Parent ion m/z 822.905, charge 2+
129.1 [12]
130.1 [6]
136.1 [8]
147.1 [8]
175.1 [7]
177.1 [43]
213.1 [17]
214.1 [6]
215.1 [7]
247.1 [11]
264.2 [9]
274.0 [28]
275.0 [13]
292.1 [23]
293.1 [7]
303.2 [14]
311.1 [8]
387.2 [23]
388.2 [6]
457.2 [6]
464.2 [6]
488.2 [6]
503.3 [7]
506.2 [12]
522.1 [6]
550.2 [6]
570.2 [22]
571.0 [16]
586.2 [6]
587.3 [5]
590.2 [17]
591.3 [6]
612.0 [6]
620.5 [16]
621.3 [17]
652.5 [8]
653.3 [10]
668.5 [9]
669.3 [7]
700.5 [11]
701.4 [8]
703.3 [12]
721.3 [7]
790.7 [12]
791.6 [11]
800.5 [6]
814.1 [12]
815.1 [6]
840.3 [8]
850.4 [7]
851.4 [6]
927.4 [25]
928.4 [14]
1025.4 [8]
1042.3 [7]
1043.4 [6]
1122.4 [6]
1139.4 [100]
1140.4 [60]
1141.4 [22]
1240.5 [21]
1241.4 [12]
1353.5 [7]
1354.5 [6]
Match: (cam)-FSLTPDSHLSAEQR
Assignment confidence: 80%
Ions assigned:
y1: 175.1
y2: 303.2
y4: 503.3
y5: 590.2
y6: 703.3
y7: 840.3
y8: 927.4
y8^2: 464.2
y9: 1042.3
y10: 1139.4
y10^2: 570.2
y11: 1240.5
y12: 1353.5
b2: 292.1
b4: 506.2
y9-NH3: 1025.4
y10-NH3: 1122.4
y12-H2O^2: 668.5
b2-H2O: 274.0
b3-H2O: 387.2
b4-H2O: 488.2
b5-NH3: 586.2
a1: 177.1
a2: 264.2
precursor-H2O^2: 814.1
b3-H2O M+1: 388.2
y5 M+1: 591.3
y8 M+1: 928.4
y9 M+1: 1043.4
y10 M+1: 1140.4
y11 M+1: 1241.4
y12 M+1: 1354.5

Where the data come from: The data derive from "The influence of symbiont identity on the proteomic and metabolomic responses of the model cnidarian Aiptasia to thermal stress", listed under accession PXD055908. Origin (species): Exaiptasia diaphana. Host fraction separated from symbionts by centrifugation, freeze-dried; proteins from metabolite-extraction pellet by filter-aided prep (SDC, reduction, alkylation, trypsin), C18 desalting; nanoLC C18 gradient, Orbitrap Fusion Lumos DDA top-20 HCD, ion-trap MS2. Sample conditions: material: host tissue fraction (symbionts removed). Digestion protease: trypsin. Fragment spectra were generated by HCD and measured on Orbitrap Fusion Lumos. Fragment m/z values are accurate only to about 0.5.